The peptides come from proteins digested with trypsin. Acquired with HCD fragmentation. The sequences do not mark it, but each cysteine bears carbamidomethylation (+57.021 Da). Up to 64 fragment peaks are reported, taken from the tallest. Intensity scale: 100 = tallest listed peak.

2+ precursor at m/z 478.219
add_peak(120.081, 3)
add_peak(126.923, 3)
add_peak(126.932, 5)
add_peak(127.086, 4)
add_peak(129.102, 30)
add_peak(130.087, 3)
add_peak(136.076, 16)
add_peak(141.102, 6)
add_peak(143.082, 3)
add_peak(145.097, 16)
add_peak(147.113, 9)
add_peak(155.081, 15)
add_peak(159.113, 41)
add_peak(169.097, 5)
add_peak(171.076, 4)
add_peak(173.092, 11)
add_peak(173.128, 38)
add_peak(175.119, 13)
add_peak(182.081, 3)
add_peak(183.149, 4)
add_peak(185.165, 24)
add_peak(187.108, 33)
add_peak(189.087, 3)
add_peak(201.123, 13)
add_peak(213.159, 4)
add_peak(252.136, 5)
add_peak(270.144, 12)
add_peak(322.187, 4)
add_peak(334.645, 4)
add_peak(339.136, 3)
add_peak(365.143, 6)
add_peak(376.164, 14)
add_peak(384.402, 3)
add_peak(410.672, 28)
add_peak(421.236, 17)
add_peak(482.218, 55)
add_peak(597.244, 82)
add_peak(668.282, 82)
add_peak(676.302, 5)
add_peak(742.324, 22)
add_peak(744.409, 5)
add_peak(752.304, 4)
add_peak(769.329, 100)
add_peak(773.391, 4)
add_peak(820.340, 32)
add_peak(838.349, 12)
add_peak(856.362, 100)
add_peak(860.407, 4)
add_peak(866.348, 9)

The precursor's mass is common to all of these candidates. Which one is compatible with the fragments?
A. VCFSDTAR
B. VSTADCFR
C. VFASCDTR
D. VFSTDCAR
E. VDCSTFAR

Option B, VSTADCFR.

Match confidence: 0.99
Labelled peaks: 120.08 imm(F) | 145.10 int. TA-CO | 155.08 int. TA-H2O | 159.11 a2+ | 169.10 b2-H2O+ | 171.08 int. ST-H2O | 173.09 int. TA | 175.12 y1+ | 187.11 b2+ | 189.09 int. ST | 270.14 b3-H2O+ | 322.19 y2+ | 334.65 y5++ | 376.16 y6-H2O++ | 482.22 y3+ | 597.24 y4+ | 668.28 y5+ | 752.30 y6-NH3+ | 769.33 y6+ | 838.35 y7-H2O+ | 856.36 y7+